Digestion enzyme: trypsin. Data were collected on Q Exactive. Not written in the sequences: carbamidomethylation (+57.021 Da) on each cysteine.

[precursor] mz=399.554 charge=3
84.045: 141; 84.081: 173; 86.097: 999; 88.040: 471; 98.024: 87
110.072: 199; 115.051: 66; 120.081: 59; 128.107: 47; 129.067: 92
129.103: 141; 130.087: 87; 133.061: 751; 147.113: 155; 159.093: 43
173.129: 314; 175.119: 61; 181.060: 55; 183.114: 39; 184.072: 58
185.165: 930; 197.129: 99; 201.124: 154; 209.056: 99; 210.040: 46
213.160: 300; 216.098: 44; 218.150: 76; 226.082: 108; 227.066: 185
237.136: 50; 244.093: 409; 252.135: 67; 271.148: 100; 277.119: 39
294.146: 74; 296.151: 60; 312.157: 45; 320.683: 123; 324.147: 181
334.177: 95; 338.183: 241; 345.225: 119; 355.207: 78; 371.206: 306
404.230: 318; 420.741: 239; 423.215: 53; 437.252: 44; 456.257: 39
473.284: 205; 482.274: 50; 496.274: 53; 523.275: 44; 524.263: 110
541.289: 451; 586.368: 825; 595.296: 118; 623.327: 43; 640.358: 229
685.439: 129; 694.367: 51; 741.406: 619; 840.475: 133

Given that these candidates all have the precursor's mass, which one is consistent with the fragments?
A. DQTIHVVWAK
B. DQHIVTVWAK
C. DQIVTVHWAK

C, which is DQIVTVHWAK. Ion matches (b and y): 4 for A, 4 for B and 12 for C.

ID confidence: 99%
Fragment annotation:
  147.113 y1
  218.150 y2
  404.230 y3
  541.289 y4
  271.148 y4++
  640.358 y5
  320.683 y5++
  741.406 y6
  371.206 y6++
  840.475 y7
  420.741 y7++
  244.093 b2
  129.103 y1-H2O
  130.087 y1-NH3
  201.124 y2-NH3
  523.275 y4-H2O
  524.263 y4-NH3
  623.327 y5-NH3
  226.082 b2-H2O
  227.066 b2-NH3
  88.040 a1
  216.098 a2
  185.165 IV-CO internal
  213.160 IV internal
  237.136 VH internal
  296.151 HW-CO internal
  324.147 HW internal
  338.183 TVH internal
  423.215 VHW internal
  437.252 VTVH internal
  84.045 immonium Q-NH3
  84.081 immonium K-NH3
  86.097 immonium L/I
  110.072 immonium H
  159.093 immonium W